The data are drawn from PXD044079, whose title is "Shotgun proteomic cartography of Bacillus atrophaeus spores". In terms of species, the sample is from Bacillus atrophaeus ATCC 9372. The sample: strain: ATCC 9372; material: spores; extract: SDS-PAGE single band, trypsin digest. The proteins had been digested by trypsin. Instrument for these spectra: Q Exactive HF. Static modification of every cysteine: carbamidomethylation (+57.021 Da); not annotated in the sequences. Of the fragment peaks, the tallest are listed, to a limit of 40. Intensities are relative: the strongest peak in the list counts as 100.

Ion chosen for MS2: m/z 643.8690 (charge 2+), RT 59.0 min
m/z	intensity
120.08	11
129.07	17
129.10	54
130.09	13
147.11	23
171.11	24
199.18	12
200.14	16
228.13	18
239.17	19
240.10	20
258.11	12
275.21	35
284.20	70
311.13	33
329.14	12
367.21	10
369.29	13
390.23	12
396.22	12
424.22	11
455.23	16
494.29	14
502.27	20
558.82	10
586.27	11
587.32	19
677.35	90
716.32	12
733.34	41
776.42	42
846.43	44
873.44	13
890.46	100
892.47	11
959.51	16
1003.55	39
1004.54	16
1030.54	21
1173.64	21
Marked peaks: 147.11 = y1; 275.21 = y2; 390.23 = y3; 677.35 = y6; 776.42 = y7; 890.46 = y8; 1003.55 = y9; 502.27 = y9++; 558.82 = y10++; 1173.64 = y11; 587.32 = y11++; 171.11 = b2; 284.20 = b3; 129.10 = y1-H2O; 130.09 = y1-NH3; 873.44 = y8-NH3; 494.29 = b5-NH3; 200.14 = internal-LN-CO; 228.13 = internal-LN
First choice: IGLLNVGTEDKK [very high, 99%]
Theoretical neutral mass: 1285.7242 Da
Bonds covered: 9 of 11
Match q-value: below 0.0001
Source protein: Phosphate acyltransferase (plsX, A0ABM5LW59)
Protein positions: 173-184
Protein's organism: Bacillus atrophaeus
Neutral mass: 1285.723 Da
Residues whose order the peaks leave open: G7-E9